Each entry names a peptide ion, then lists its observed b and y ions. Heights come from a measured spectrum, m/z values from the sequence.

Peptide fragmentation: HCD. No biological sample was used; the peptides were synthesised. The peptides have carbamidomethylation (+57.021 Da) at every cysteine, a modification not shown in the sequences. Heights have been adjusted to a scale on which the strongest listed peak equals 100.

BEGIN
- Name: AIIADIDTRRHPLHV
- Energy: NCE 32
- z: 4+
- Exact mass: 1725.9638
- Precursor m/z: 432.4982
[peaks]
715.387 100 = y12^2+
679.868 49 = y11^2+
508.299 32 = y8^2+
680.378 32 = b12^2+
622.355 29 = y10^2+
185.128 23 = b2
477.260 18 = y12^3+
255.145 13 = y2
514.955 9 = y13^3+
565.812 6 = y9^2+
118.086 5 = y1
339.202 5 = y8^3+
415.239 5 = y10^3+
465.282 4 = y4
453.581 3 = y11^3+
771.929 3 = y13^2+
453.921 2 = b12^3+
602.341 2 = y5
298.213 1 = b3
368.229 1 = y3
631.852 1 = b11^2+
END

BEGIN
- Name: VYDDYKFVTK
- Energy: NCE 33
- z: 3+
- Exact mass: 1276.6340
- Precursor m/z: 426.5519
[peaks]
248.160 100 = y2
494.297 92 = y4
147.113 70 = y1
622.392 51 = y5
393.231 38 = y6^2+
508.258 38 = y8^2+
347.229 34 = y3
1015.509 28 = y8
900.483 25 = y7
589.790 24 = y9^2+
785.456 24 = y6
450.745 21 = y7^2+
263.139 11 = b2
378.166 6 = b3
931.420 6 = b7
493.193 5 = b4
311.700 3 = y5^2+
END

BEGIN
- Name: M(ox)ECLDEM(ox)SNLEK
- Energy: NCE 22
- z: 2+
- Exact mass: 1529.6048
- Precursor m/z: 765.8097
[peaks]
981.419 100 = y8
277.085 93 = b2
1254.534 82 = y10
437.116 79 = b3
1094.503 58 = y9
550.200 45 = b4
627.771 44 = y10^2+
866.392 44 = y7
276.155 42 = y2
665.227 38 = b5
147.113 36 = y1
737.350 33 = y6
590.314 31 = y5
389.239 21 = y3
1384.507 18 = b11
794.270 17 = b6
503.282 15 = y4
941.305 13 = b7
1383.577 7 = y11
1028.337 6 = b8
1142.380 6 = b9
692.292 4 = y11^2+
END

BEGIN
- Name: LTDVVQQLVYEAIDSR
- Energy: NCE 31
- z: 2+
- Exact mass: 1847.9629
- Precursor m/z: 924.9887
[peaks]
853.405 100 = y7
952.473 87 = y8
1321.675 85 = y11
1065.557 74 = y9
262.151 72 = y2
330.166 70 = b3
1193.616 64 = y10
429.234 59 = b4
1420.743 43 = y12
561.299 39 = y5
690.342 35 = y6
377.178 22 = y3
528.303 19 = b5
784.420 14 = b7
897.504 14 = b8
215.139 13 = b2
490.262 11 = y4
656.361 11 = b6
175.119 7 = y1
996.572 3 = b9
END

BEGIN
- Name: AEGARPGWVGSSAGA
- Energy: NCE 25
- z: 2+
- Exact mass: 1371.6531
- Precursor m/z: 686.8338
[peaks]
924.469 100 = b9
485.247 90 = b5
642.310 74 = b14^2+
613.799 70 = b13^2+
825.400 56 = b8
888.421 47 = y10
218.114 44 = y3
1155.554 42 = b12
449.199 40 = y6
548.267 40 = y7
578.281 40 = b12^2+
1068.522 39 = b11
147.076 36 = y2
981.490 36 = b10
534.765 31 = b11^2+
305.146 29 = y4
201.087 26 = b2
491.249 26 = b10^2+
462.738 19 = b9^2+
1226.591 19 = b13
1172.581 15 = y13
586.794 11 = y13^2+
1044.522 11 = y11
392.178 10 = y5
329.146 9 = b4
258.108 8 = b3
582.299 6 = b6
639.321 6 = b7
END

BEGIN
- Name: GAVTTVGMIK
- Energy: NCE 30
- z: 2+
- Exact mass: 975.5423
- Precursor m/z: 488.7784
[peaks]
749.423 100 = y7
648.375 48 = y6
448.259 21 = y4
547.327 21 = y5
228.134 16 = b3
848.491 16 = y8
129.066 12 = b2
260.197 11 = y2
147.113 10 = y1
329.182 7 = b4
391.237 4 = y3
375.215 2 = y7^2+
424.749 1 = y8^2+
430.230 1 = b5
586.320 1 = b7
END

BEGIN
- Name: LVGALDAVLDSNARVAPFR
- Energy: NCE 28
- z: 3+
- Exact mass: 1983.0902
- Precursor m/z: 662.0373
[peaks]
886.476 100 = y17^2+
765.905 37 = y14^2+
822.447 27 = y15^2+
708.391 18 = y13^2+
213.160 13 = b2
623.339 11 = y11^2+
672.873 11 = y12^2+
270.181 7 = b3
509.283 7 = y9^2+
857.965 7 = y16^2+
341.218 6 = b4
936.010 5 = y18^2+
566.797 4 = y10^2+
454.302 2 = b5
569.329 1 = b6
END

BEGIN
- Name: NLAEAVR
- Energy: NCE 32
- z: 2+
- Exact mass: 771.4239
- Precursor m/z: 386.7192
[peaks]
545.304 100 = y5
474.267 35 = y4
345.224 25 = y3
175.119 23 = y1
228.134 11 = b2
274.187 6 = y2
658.388 5 = y6
299.171 3 = b3
END

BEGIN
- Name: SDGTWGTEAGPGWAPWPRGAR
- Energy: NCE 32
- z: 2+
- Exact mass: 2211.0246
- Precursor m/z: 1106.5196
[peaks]
1005.490 100 = y19^2+
689.860 22 = y13^2+
175.119 9 = y1
654.341 8 = y12^2+
303.178 6 = y3
833.416 6 = y16^2+
839.464 6 = y7
556.331 5 = y5
361.135 4 = b4
625.831 4 = y11^2+
926.456 4 = y17^2+
1250.654 3 = y11
1307.676 3 = y12
246.156 2 = y2
260.088 2 = b3
804.905 2 = y15^2+
910.501 2 = y8
END

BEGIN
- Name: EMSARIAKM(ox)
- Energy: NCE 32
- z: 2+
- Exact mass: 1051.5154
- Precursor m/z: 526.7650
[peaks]
166.053 100 = y1
792.440 60 = y7
887.477 56 = b8
759.382 21 = b7
462.244 18 = y8^2+
294.148 15 = y2
575.261 9 = b5
705.408 9 = y6
261.090 8 = b2
365.185 7 = y3
444.242 7 = b8^2+
396.723 6 = y7^2+
634.370 6 = y5
688.345 6 = b6
923.480 6 = y8
478.269 4 = y4
END